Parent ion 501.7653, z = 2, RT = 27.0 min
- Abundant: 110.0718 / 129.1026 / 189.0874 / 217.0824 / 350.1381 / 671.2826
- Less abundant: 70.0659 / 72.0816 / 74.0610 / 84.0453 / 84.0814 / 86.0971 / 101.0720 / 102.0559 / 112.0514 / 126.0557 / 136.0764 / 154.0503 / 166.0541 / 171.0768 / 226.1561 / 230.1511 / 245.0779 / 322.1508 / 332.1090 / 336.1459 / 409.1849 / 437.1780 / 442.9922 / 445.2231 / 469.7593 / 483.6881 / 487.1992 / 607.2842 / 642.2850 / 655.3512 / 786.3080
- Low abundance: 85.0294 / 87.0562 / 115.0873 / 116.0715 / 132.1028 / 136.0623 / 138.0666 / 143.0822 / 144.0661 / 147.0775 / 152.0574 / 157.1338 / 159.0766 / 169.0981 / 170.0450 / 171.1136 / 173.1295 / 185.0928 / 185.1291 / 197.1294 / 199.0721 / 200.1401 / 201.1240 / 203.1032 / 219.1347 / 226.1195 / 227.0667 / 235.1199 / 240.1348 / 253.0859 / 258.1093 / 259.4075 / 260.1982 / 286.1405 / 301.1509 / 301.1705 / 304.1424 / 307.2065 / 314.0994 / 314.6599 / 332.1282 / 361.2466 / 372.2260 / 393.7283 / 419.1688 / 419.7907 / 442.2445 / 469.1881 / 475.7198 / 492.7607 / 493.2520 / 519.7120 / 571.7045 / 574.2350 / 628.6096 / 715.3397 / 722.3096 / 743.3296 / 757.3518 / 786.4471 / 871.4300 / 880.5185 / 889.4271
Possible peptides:
1. SEGPRDTKL 85%
Modified residues: none
Molecular formula: C41H71N13O16
Precursor error: +1.9 ppm
Intensity explained: 34%
Bond coverage: 4 of 8
Protein: Microtubule cross-linking factor 2 (MTCL2, O94964)
Location: 701-709
Taxon: Homo sapiens
Precursor neutral mass: 1001.516 Da
Identified fragments: {"132.1028": "y1", "260.1982": "y2", "361.2466": "y3", "786.4471": "y7", "393.7283": "y7²⁺", "217.0824": "b2", "642.2850": "b6", "743.3296": "b7", "871.4300": "b8", "199.0721": "b2-H2O", "189.0874": "a2", "715.3397": "a7", "492.7607": "precursor-H2O²⁺", "493.2520": "precursor-NH3²⁺", "70.0659": "imm P", "74.0610": "imm T", "84.0453": "imm E-H2O", "84.0814": "imm K-NH3", "86.0971": "imm L/I", "102.0559": "imm E"}
Apparently also in the isolation window: SEDPSHPSM[Oxidation], 2+, precursor 501.70. Ions: y1 166.0541, y2 253.0859, b3 332.1090, y3 350.1381, y4 487.1992, y5 574.2350, y6 671.2826, y7 786.3080

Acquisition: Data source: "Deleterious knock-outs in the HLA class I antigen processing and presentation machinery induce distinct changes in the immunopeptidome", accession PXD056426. Sample: Homo sapiens. The study examines how knocking out single genes of the HLA class I antigen processing and presentation machinery (B2M, TAP1, TAP2, TAPBP, IRF2, PDIA3, ERAP1, GANAB, SPPL3, CANX, CALR) in isogenic HAP1 cells changes the presented immunopeptidome compared with wild type cells. Three biological replicates per clone were immunoprecipitated for HLA-I peptides and measured by DDA and DIA, alongside shotgun proteomics. Conditions of this sample: strain: HAP1; material: cultured cells; extract: HLA class I immunopeptides (W6/32 immunoprecipitation). The samples were not digested with a protease. MS instrument: Q Exactive HF | fragmentation: HCD.